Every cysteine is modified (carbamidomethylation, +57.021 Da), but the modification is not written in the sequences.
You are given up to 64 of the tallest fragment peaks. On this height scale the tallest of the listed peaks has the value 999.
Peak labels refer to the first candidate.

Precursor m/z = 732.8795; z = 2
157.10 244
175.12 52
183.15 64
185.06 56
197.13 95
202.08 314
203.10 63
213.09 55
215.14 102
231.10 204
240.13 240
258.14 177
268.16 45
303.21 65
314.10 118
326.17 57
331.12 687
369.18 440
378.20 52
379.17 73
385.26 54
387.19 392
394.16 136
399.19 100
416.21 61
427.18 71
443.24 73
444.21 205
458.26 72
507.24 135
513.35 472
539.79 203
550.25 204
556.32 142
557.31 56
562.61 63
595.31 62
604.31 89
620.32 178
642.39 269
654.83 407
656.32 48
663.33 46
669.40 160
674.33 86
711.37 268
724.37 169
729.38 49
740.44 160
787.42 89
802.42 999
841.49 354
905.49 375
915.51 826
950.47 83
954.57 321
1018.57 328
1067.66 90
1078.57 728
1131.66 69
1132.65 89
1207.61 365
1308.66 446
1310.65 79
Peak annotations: 303.21 (y2), 513.35 (y4), 642.39 (y5), 802.42 (y6), 915.51 (y7), 458.26 (y7^2+), 1078.57 (y8), 539.79 (y8^2+), 1207.61 (y9), 604.31 (y9^2+), 1308.66 (y10), 654.83 (y10^2+), 157.10 (b1), 258.14 (b2), 387.19 (b3), 550.25 (b4), 663.33 (b5), 595.31 (y9-18^2+), 240.13 (b2-18), 369.18 (b3-18), 724.37 (p-17^2+), 203.10 (int TE-28), 213.09 (int TE-18), 231.10 (int TE), 394.16 (int TEY)
Peptide call: [+43.0058]-ITEYLCEPLRK (confidence 99%)
Monoisotopic mass: 1463.7443 Da
Error: +0.1 ppm
Backbone bonds with an ion: 8 of 10
Precursor neutral mass: 1463.744 Da
Stretches of unproven order: P8-L9, R10-K11

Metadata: Taxon: Homo sapiens. Sample conditions: strain: NB4; material: cells; medium: RPMI-1640; method: label-free nanoLC-MS/MS, Q Exactive, Top10 HCD. For digestion, trypsin was used. Precursor fragmentation: HCD.